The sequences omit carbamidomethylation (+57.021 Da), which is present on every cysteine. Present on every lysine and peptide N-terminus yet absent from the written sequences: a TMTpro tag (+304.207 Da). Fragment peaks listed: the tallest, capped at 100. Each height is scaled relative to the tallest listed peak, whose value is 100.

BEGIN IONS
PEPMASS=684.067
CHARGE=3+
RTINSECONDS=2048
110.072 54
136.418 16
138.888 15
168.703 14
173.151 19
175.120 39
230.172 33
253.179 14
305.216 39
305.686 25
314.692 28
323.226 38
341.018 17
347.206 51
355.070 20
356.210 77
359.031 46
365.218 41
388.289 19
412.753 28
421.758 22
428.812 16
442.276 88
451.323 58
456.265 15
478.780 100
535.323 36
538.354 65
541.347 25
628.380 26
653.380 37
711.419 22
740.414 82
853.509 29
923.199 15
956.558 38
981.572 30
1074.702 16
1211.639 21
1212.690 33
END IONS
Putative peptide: HVSTLNIQLSDSK [0.99]
Mods: only the fixed ones
Theoretical neutral mass: 2049.1715 Da
Share of listed intensity explained: 68%
Bond coverage: 12 of 12
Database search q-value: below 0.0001
Protein: Myosin-11 (Myh11, O08638)
Position in protein: 1365-1377
Protein's organism: Mus musculus
Observed mass: 2049.179 Da
Order not fixed by the main ion series: none
Ion assignments:
- H immonium, 110.072
- intact tag, 305.216
- b_3-H2O(2+), 305.686
- b_3(2+), 314.692
- b_4-H2O(2+), 356.210
- b_4(2+), 365.218
- b_5-H2O(2+), 412.753
- b_5(2+), 421.758
- b_1, 442.276
- y_1, 451.323
- b_6(2+), 478.780
- b_7(2+), 535.323
- y_2, 538.354
- b_2, 541.347
- b_3, 628.380
- y_3, 653.380
- b_4-H2O, 711.419
- y_4, 740.414
- y_5, 853.509
- b_6, 956.558
- y_6, 981.572

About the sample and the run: The sample was taken from Mus musculus. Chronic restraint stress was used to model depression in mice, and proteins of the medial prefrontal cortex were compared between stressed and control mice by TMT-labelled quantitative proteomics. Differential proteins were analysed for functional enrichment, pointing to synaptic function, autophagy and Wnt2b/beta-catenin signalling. The sample: material: medial prefrontal cortex. Cleaved with trypsin. Instrument of acquisition: Orbitrap Fusion Lumos.